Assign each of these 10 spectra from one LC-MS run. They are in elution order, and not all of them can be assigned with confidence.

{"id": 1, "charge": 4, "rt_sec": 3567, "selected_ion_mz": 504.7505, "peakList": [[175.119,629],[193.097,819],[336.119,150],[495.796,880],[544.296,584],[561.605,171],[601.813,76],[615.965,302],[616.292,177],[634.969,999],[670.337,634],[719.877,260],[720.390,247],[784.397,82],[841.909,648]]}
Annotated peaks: y10^2 at 544.296, y11^2 +N(+0.98) at 601.813, y12^2 +H at 670.337, y13^2 +V at 719.877, y14^2 +E at 784.397, y15^2 +D at 841.909, y15^3 at 561.605, y16^3 +Y at 615.965, y17^3 +G at 634.969, internal GYD at 336.119
Putative peptide: LGYDEVHN(+0.98)ARGEDGKNIK
Est. probability: 80%
Other candidates: LGYDEVHNARGEDGKN(+0.98)IK [5%]
Same sequence; the site is what is uncertain.
Species: Pseudomonas putida; Measured neutral mass: 2014.973 Da

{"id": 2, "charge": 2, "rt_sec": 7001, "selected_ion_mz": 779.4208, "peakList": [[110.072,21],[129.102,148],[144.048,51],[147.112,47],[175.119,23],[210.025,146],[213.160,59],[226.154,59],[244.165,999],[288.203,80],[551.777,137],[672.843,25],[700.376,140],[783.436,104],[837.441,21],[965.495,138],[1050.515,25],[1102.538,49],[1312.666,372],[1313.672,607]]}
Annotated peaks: y1 +R at 175.119, y2 +L at 288.203, y5 +PWE at 700.376, y6 +H at 837.441, y8 +GA at 965.495, y9^2 +H at 551.777, y11^2 +LE at 672.843, b2 +IV at 213.160, imm. H at 110.072
Putative peptide: IVLEHGAHPWELR with an M+1 precursor
Est. probability: 99%
Calculated mass: 1555.8259 Da; Species: Pseudomonas putida; Measured neutral mass: 1556.827 Da (M+1 peak)

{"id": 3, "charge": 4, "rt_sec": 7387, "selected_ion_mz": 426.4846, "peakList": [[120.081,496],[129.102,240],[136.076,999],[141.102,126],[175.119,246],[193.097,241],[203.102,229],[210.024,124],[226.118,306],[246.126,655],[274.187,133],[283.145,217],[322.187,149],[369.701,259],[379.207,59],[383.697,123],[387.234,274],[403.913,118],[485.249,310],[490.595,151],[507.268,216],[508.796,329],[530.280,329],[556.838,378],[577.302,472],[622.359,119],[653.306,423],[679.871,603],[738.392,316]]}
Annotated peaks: y1 +R at 175.119, y2 +V at 274.187, y6^2 at 387.234, y8^2 +KD at 508.796, y10^2 +NI at 622.359, y11^2 +D at 679.871, y13^3 +TE at 530.280
Putative peptide: LTEDNIKDTLREVR with an M+1 precursor
Est. probability: 99%
Calculated mass: 1700.9057 Da; Species: Pseudomonas putida; Measured neutral mass: 1701.909 Da (M+1 peak)

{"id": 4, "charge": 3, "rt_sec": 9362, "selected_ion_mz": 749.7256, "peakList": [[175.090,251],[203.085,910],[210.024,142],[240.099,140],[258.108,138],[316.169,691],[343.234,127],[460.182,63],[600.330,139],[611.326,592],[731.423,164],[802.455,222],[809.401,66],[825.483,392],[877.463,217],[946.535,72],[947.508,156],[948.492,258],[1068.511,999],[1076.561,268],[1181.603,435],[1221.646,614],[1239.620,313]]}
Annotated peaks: y6 at 731.423, y7 +A at 802.455, y11 at 1221.646, y11^2 at 611.326, y17^2 at 947.508, y5-H2O at 600.330
Putative peptide: NTHQFINGLPANHALLWGSR with an M+1 precursor
Est. probability: 60%
Other candidates: something else [40%]
Measured neutral mass: 2246.155 Da (M+1 peak)

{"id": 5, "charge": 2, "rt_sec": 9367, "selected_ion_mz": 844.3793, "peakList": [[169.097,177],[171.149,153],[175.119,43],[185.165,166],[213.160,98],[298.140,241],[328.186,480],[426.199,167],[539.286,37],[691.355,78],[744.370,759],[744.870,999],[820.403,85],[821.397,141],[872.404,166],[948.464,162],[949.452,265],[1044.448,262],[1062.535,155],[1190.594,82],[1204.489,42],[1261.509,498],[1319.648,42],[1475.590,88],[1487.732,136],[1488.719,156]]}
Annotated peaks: y1 +R at 175.119, y6 at 872.404, y8 +GN(+0.98) at 1044.448, y9 +C(+57.02) at 1204.489, y10 +G at 1261.509, y12 +DV at 1475.590, b2 +VL at 213.160, b3 +D at 328.186, a2 at 185.165
Putative peptide: VLDVGC(+57.02)GN(+0.98)GYYQWR
Est. probability: 95%
Calculated mass: 1686.7460 Da; Species: Pseudomonas putida; Measured neutral mass: 1686.744 Da

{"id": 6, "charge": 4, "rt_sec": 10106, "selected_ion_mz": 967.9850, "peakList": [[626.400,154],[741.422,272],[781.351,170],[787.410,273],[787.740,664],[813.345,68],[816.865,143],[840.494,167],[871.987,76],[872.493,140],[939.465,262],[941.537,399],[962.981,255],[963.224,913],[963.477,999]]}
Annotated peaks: y6 at 626.400, y7 +D at 741.422, y8 +V at 840.494, y9 +T at 941.537, b13^2 at 781.351, b14^2 +A at 816.865, b8-H2O at 963.477, precursor-H2O^4 at 962.981, precursor-NH3^4 at 963.224
Putative peptide: LPYQVQHDEHDAQAC(+57.02)LEVIKADEVHTVDIAPAVR with an M+2 precursor
Est. probability: 60%
Other candidates: something else [40%]
Measured neutral mass: 3867.911 Da (M+2 peak)

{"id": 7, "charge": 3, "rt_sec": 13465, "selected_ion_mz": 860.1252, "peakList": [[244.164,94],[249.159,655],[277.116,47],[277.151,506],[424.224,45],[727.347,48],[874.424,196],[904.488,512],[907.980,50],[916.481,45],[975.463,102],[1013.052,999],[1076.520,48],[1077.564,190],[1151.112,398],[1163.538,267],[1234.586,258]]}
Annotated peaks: y2 +PK at 244.164, y7 at 916.481, y15^2 at 907.980, y17^2 +PL at 1013.052, y18^2 +E at 1077.564, y19^2 +F at 1151.112, b2 +LY at 277.151, b3 +F at 424.224, a2 at 249.159, internal FE at 277.116
Putative peptide: LYFEPLTLEDVLEVC(+57.02)RVEKPK with an M+1 precursor
Est. probability: 80%
Other candidates: LYFEPVTLEDVLEIC(+57.02)RVEKPK with an M+1 precursor [10%]
Another sequence also explains some of the peaks.
Measured neutral mass: 2577.354 Da (M+1 peak)

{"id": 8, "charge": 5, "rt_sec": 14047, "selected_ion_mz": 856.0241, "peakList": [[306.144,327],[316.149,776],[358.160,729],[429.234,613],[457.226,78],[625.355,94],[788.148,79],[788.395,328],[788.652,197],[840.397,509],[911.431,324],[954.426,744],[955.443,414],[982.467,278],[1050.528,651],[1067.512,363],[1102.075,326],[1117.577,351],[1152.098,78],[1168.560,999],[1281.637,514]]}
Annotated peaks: y7 at 840.397, y8 +A at 911.431, y9 +A at 982.467, y29^3 at 1050.528, b3 +LDE at 358.160, b4 +V at 457.226, a4 at 429.234, internal YAA at 306.144
Putative peptide: LDEVYAAYAEPDADFDKLAAEQAKLEAILQAADGHNLER with an M+2 precursor
Est. probability: 60%
Other candidates: something else [40%]
Measured neutral mass: 4275.084 Da (M+2 peak)

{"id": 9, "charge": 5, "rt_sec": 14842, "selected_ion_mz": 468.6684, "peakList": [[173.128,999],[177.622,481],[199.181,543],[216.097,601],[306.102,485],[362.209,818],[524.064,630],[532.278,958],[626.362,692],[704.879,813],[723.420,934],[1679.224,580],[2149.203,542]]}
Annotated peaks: y5 at 626.362, y6 +P at 723.420, y6^2 at 362.209, y12^2 at 704.879, y9-NH3^2 at 532.278, y19-NH3 at 2149.203, internal SQ at 216.097
Putative peptide: TAAFLISIISQLQQTPPPKER with an M+1 precursor
Est. probability: 60%
Other candidates: something else [40%]
Measured neutral mass: 2338.306 Da (M+1 peak)

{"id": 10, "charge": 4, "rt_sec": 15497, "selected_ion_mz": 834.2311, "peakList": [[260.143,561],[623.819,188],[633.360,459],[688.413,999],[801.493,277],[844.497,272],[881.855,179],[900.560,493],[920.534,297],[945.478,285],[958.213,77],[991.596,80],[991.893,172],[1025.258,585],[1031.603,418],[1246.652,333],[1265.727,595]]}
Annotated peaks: y6 at 688.413, y7 +I at 801.493, y8 +V at 900.560, y9 +M at 1031.603, y11 +PH at 1265.727, y11^2 at 633.360, y23^3 at 881.855, y27^3 at 1025.258, b2 +MK at 260.143
Putative peptide: MKSTIELPLLPLRDVVVYPHMVIPLFVGR with an M+1 precursor
Est. probability: 45%
Other candidates: MKTTLDLPLLPLRDVVVYPHMVIPLFVGR with an M+1 precursor [45%]
Another sequence also explains some of the peaks.
Measured neutral mass: 3332.895 Da (M+1 peak)

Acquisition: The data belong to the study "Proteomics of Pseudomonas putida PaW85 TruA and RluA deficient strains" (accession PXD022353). Organism: Pseudomonas putida KT2440. Recorded for this sample: strain: PaW85 (KT2440 isogenic); material: whole cells; genotype: truA deletion; medium: M9 glucose + casamino acids; time: mid-log phase. Digestion: trypsin. Data were collected on LTQ Orbitrap XL.